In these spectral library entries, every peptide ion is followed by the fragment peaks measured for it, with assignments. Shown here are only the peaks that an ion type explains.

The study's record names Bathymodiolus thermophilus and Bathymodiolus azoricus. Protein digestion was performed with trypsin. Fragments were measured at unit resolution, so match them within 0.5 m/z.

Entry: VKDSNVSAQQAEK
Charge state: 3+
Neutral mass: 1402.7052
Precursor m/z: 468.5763
322.20 / 647 (b6(2+))
347.25 / 160 (y3)
356.95 / 389 (b7-H2O(2+))
365.78 / 338 (b7(2+))
381.38 / 542 (y7(2+))
401.54 / 162 (b8(2+))
456.37 / 333 (b9-H2O(2+))
544.33 / 223 (b5)
603.37 / 510 (y5)
629.56 / 797 (b12(2+))
643.46 / 421 (b6)
644.32 / 176 (b6 M+1)
674.47 / 648 (y6)
675.50 / 132 (y6 M+1)
761.46 / 999 (y7)
762.40 / 196 (y7 M+1)
Confidence: 99%

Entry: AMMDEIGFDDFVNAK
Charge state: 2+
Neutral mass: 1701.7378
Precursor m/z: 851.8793
332.21 / 114 (y3)
578.32 / 114 (y5 or b5)
673.26 / 204 (b6-H2O)
691.30 / 442 (b6)
693.50 / 102 (y6)
748.20 / 140 (b7)
750.91 / 178 (y13(2+))
808.62 / 254 (y7)
842.89 / 300 (prec-H2O(2+))
895.18 / 116 (b8)
955.43 / 230 (y8)
1012.48 / 999 (y9)
1013.49 / 131 (y9 M+1)
1125.52 / 406 (y10)
1371.46 / 197 (b12)
1485.48 / 98 (b13)
Confidence: 99%

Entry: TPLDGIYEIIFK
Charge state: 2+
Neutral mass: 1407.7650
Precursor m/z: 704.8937
294.29 / 238 (y2 or b3-H2O)
312.27 / 146 (b3)
407.31 / 172 (y3)
427.28 / 290 (b4)
466.23 / 59 (b5-H2O)
484.23 / 54 (b5)
520.41 / 204 (y4)
569.41 / 99 (a6)
579.45 / 188 (b6-H2O)
597.34 / 244 (b6)
605.97 / 57 (y10(2+))
649.51 / 152 (y5)
654.48 / 551 (y11(2+))
696.17 / 725 (prec-H2O(2+))
742.36 / 54 (b7-H2O)
760.27 / 45 (b7)
812.47 / 999 (y6)
813.51 / 239 (y6 M+1)
871.41 / 80 (b8-H2O)
889.40 / 94 (b8)
890.53 / 47 (b8 M+1)
925.61 / 165 (y7)
926.59 / 47 (y7 M+1)
982.52 / 739 (y8)
983.56 / 242 (y8 M+1)
1002.37 / 165 (b9)
1003.57 / 51 (b9 M+1)
1097.54 / 814 (y9)
1098.54 / 259 (y9 M+1)
1115.50 / 179 (b10)
1116.47 / 59 (b10 M+1)
1210.62 / 362 (y10)
1211.57 / 134 (y10 M+1)
1262.51 / 51 (b11)
Confidence: 99%